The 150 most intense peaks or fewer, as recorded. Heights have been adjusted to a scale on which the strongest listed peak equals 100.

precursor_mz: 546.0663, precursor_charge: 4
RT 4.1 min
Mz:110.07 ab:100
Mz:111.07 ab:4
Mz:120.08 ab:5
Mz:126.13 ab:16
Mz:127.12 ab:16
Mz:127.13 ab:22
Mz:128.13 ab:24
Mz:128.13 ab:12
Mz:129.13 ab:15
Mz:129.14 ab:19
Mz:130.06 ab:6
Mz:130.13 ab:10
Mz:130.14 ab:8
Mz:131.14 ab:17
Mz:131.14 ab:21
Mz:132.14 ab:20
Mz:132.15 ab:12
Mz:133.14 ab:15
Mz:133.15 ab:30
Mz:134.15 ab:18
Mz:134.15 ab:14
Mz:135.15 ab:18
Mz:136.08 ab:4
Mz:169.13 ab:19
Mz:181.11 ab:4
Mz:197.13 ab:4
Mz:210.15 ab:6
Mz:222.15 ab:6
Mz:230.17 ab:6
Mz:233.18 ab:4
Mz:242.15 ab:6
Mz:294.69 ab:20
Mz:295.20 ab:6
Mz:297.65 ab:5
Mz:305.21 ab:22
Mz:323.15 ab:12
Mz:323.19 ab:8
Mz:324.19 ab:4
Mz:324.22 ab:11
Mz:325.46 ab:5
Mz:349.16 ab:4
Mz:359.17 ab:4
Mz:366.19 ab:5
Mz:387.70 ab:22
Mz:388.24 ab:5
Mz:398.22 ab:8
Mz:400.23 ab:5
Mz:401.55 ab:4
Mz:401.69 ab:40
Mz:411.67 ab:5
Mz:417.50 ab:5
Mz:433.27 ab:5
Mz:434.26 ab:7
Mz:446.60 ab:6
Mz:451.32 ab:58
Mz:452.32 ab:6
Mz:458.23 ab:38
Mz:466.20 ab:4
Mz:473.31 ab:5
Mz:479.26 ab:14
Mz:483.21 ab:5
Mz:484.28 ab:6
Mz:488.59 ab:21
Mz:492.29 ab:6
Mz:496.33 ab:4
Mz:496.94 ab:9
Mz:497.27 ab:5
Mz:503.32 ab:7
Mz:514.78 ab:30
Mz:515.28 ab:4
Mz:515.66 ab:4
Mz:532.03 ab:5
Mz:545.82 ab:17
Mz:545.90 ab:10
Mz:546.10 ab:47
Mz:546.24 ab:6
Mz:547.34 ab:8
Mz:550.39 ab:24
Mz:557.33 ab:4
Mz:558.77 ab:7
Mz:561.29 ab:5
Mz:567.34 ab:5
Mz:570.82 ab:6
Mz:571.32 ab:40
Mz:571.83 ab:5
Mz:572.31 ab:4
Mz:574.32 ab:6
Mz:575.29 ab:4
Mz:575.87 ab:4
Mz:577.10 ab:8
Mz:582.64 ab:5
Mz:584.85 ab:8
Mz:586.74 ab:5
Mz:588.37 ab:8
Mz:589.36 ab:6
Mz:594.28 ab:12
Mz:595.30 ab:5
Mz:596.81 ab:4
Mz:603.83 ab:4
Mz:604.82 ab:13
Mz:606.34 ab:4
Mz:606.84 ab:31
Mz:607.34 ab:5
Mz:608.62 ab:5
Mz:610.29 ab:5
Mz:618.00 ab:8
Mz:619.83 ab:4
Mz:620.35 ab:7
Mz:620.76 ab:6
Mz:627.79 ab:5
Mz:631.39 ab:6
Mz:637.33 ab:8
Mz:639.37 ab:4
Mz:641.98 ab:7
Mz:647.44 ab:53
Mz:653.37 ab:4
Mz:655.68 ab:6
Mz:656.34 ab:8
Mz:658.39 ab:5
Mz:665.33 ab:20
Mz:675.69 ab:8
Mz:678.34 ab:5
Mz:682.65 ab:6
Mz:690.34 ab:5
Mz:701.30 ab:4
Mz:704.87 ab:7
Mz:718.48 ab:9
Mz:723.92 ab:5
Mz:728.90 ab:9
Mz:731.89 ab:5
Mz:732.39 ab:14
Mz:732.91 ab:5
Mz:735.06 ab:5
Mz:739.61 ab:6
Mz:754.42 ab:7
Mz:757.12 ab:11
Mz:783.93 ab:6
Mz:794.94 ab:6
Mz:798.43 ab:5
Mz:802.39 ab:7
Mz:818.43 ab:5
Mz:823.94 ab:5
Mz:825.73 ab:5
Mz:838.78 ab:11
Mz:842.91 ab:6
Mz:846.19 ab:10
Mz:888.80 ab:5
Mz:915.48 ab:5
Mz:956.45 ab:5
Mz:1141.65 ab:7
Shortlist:
1. (+304.21)-EC(+57.02)AHLLLAHNAPVK(+304.21) (0.99)
Precursor error: -1.1 ppm | Share of listed intensity explained: 57% | Bonds covered: 12 of 13 | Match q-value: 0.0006 | From protein: Ankyrin repeat domain-containing protein 13C (ANKRD13C, Q8N6S4) | Taxon: Homo sapiens | Measured neutral mass: 2180.236 Da | Residues whose order the peaks leave open: H9-N10
Assigned peaks:
| m/z | ion |
|---|---|
| 110.07 | immonium H |
| 111.07 | immonium H M+1 |
| 126.13 | reporter |
| 127.12 | reporter |
| 127.13 | reporter |
| 128.13 | reporter |
| 128.13 | reporter |
| 129.13 | reporter |
| 129.14 | reporter |
| 130.13 | reporter |
| 130.14 | reporter |
| 131.14 | reporter |
| 131.14 | reporter |
| 132.14 | reporter |
| 132.15 | reporter |
| 133.14 | reporter |
| 133.15 | reporter |
| 134.15 | reporter |
| 134.15 | reporter |
| 135.15 | reporter |
| 169.13 | int. PV-28 |
| 197.13 | int. PV |
| 305.21 | tag ion |
| 323.15 | int. AHN |
| 324.22 | y3^2 |
| 401.69 | b4^2 |
| 434.26 | b1 |
| 451.32 | y1 |
| 452.32 | y1 M+1 |
| 458.23 | b5^2 |
| 488.59 | b10^3 |
| 514.78 | b6^2 |
| 515.28 | b6^2 M+1 |
| 550.39 | y2 |
| 571.32 | b7^2 |
| 594.28 | b2 |
| 606.84 | b8^2 |
| 607.34 | b8^2 M+1 |
| 637.33 | a3 |
| 647.44 | y3 |
| 665.33 | b3 |
| 718.48 | y4 |
| 732.39 | b10^2 |
| 802.39 | b4 |
| 915.48 | b5 |
| 1141.65 | b7 |

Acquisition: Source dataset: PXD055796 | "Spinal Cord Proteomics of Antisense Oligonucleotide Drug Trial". In terms of species, the sample is from Homo sapiens. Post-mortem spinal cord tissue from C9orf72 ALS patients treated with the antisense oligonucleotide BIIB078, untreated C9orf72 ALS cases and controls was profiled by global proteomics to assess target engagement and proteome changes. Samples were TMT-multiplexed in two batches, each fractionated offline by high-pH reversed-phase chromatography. Experimental condition: run type: fraction series; material: spinal cord tissue; extract: high-pH reversed-phase peptide fraction; fraction: 06. Proteolysis: trypsin. Tandem mass spectra were obtained on Orbitrap Astral by means of HCD fragmentation.